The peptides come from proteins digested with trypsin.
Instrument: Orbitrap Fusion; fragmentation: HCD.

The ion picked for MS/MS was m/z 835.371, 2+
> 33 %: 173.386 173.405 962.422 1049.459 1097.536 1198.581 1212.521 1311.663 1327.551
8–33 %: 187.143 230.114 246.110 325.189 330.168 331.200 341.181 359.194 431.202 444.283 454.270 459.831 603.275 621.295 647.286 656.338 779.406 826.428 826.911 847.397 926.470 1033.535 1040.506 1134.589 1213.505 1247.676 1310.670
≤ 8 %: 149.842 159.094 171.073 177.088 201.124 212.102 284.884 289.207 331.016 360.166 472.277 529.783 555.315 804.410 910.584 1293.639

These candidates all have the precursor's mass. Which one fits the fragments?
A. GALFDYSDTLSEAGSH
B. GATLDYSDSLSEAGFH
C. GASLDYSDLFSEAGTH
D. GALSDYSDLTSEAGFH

B, that is, GATLDYSDSLSEAGFH.

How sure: high
Explained peaks: 212.102 b3-H2O; 230.114 b3; 325.189 b4-H2O; 330.168 internal TLD; 360.166 y3; 431.202 y4; 603.275 b6-H2O; 621.295 b6; 647.286 y6; 847.397 y8; 962.422 y9; 1049.459 y10; 1212.521 y11; 1327.551 y12